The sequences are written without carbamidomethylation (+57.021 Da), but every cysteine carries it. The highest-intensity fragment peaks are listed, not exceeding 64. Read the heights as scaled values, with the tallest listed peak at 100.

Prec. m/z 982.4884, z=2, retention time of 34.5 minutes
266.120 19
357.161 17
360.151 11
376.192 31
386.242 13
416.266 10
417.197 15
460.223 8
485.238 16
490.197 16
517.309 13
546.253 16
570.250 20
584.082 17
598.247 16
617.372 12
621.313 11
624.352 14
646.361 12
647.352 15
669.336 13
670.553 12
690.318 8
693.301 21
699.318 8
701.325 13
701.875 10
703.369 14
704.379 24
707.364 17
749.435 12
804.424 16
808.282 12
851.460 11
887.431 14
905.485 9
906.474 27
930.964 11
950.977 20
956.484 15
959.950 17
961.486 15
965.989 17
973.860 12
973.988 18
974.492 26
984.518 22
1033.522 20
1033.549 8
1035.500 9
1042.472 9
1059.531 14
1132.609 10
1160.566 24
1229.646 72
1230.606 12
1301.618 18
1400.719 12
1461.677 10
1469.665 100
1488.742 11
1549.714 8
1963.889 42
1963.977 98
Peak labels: {"360.151": "internal-TSGN", "376.192": "b3", "416.266": "y3", "517.309": "y4", "546.253": "b5-H2O", "646.361": "y5", "703.369": "y6", "804.424": "y7", "851.460": "y16^2+", "905.485": "y8", "973.988": "p-NH3^2+", "974.492": "p-NH3^2+ iso1", "1033.522": "y9", "1042.472": "b10-NH3", "1059.531": "b10", "1132.609": "y10", "1160.566": "b11", "1229.646": "y11", "1301.618": "b13-NH3", "1400.719": "y13", "1963.977": "p"}
Candidate: DFITSGNPVQTTGETQLR
Estimated confidence: 0.99
Modified residues: none; Elemental formula: C83H134N24O31; Mass error: -1.2 ppm; Explained intensity: 39%; Backbone bonds with an ion: 12 of 17; Protein's organism: Brucella abortus; Measured neutral mass: 1962.962 Da; Stretches of unproven order: D1-F2, T4-S5, G6-N7, Q16-R18

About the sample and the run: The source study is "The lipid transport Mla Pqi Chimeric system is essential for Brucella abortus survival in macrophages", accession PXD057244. The specimen is from Brucella abortus. Sample conditions: material: cell lysate; extract: Strep-tag affinity pull-down of MpcA (MagStrep XT beads). Cleaved with trypsin. Spectrometer: timsTOF Pro.